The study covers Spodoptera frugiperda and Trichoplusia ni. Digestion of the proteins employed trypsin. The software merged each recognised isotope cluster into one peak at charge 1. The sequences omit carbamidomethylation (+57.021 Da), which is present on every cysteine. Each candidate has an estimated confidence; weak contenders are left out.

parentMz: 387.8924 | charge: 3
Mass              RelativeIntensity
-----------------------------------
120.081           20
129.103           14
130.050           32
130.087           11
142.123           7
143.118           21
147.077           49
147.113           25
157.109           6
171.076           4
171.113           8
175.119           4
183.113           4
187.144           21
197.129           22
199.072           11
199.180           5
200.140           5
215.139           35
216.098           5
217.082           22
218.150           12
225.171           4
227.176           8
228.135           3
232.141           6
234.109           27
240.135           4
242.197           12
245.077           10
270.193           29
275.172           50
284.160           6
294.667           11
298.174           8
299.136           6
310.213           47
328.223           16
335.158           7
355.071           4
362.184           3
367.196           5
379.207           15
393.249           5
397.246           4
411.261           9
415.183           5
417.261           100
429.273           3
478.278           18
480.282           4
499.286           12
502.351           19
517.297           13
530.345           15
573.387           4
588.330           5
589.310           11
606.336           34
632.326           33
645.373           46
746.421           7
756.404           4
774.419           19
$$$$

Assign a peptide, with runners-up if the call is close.
- RIFIDELGAK (99%)

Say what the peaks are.
mz,ion
120.081,Imm-F
129.103,y1-H2O
130.087,y1-NH3
143.118,int(LG-CO)
147.113,y1
171.113,int(LG)
200.140,y2-H2O
217.082,int(DE-CO)
218.150,y2
242.197,a2
245.077,int(DE)
270.193,b2
275.172,y3
415.183,int(DELG)
417.261,b3
499.286,y5-H2O
502.351,a4
517.297,y5
530.345,b4
632.326,y6
645.373,b5
746.421,a6
756.404,b6-H2O
774.419,b6